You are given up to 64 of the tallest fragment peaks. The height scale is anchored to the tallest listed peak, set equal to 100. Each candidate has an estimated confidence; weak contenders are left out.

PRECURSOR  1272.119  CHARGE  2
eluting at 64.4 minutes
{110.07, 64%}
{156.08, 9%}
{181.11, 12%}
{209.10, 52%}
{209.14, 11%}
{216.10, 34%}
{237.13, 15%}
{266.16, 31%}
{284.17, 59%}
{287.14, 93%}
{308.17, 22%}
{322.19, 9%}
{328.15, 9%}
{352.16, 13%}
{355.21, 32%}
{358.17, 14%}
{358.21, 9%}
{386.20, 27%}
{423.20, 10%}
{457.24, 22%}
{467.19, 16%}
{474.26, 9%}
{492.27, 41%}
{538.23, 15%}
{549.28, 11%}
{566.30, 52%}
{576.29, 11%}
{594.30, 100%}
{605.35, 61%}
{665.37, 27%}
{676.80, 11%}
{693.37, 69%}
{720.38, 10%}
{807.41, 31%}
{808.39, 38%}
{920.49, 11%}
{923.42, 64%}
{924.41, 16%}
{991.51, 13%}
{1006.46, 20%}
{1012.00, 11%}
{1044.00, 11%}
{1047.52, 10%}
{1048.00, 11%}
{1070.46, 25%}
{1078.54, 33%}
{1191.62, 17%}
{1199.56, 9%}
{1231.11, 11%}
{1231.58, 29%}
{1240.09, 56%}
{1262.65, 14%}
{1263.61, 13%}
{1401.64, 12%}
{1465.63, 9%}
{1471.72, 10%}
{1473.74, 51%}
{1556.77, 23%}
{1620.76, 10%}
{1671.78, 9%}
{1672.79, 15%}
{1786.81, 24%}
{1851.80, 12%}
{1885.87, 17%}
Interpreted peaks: y(2) +HK = 284.17, y(3) +A = 355.21, y(4) +H = 492.27, y(5) +L = 605.35, y(6) +D = 720.38, y(7) +S = 807.41, y(8) +L = 920.49, y(19)^2+ = 1044.00, b(2) +TN = 216.10, b(3) +A = 287.14, b(4) +V = 386.20, b(5) +A = 457.24, b(6) +H = 594.30, b(7) +V = 693.37, b(8) +D = 808.39, b(9) +D = 923.42, b(10) +M(ox) = 1070.46, b(13)^2+ +PNA = 676.80, y(2)-H2O = 266.16, y(4)-H2O = 474.26, y(19)-CH4SO^2+ = 1012.00, b(6)-H2O = 576.29, b(10)-CH4SO = 1006.46, a(4) = 358.21, a(6) = 566.30, a(7) = 665.37, precursor-NH3^2+ = 1263.61, internal AH-CO = 181.11, internal AH = 209.10, internal HV-CO = 209.14, internal HV = 237.13, internal VAH = 308.17, internal LHA = 322.19, internal HVD = 352.16, internal AHVD = 423.20, internal HVDD = 467.19, imm H = 110.07
First choice: TNAVAHVDDM(ox)PNALSALSDLHAHK
Confidence in the match: confident, 99%
Formula: C107H171N33O37S
Cleavages seen: 17 of 23
Taxon: Homo sapiens
Measured neutral mass: 2542.223 Da
Residues the ladder does not order: T1-N2, P11-A13, L14-A16, H23-K24

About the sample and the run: Sample: Homo sapiens. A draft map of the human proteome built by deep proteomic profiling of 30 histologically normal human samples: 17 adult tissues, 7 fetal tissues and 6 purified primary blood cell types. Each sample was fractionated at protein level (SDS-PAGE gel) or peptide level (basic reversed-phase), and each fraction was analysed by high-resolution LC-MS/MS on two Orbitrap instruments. MS/MS fragmentation: HCD.